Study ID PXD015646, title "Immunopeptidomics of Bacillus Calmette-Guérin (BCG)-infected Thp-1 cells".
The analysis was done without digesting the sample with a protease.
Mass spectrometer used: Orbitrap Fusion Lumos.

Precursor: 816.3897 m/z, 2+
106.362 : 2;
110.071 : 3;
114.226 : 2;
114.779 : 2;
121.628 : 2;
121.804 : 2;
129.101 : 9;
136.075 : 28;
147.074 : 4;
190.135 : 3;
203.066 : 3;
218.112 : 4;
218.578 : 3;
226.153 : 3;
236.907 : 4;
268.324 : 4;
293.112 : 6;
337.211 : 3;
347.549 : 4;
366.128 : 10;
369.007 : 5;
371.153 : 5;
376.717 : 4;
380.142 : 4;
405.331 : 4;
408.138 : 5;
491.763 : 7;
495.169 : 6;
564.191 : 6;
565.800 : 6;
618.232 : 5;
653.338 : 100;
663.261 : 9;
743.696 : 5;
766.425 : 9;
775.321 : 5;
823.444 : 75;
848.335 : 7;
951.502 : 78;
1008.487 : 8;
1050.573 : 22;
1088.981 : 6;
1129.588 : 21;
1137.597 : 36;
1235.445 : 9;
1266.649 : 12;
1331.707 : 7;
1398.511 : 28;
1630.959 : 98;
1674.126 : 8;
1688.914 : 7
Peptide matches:
1) SDYESVQGLPAFRY, probability 0.99
Mods: none; Theoretical neutral mass: 1630.7627 Da; Protein: Lysosome membrane protein 2 (SCARB2, Q14108); Precursor neutral mass: 1630.765 Da; Order not fixed by the main ion series: S1-D2, P10-Y14
Peak labels: {"136.075": "Y immonium", "203.066": "b2", "293.112": "internal YE", "366.128": "b3", "380.142": "internal YES", "408.138": "internal DYE", "495.169": "b4", "564.191": "b5-18", "653.338": "y5", "663.261": "b6-18", "766.425": "y6", "823.444": "y7", "848.335": "b8-18", "951.502": "y8", "1050.573": "y9", "1137.597": "y10", "1266.649": "y11"}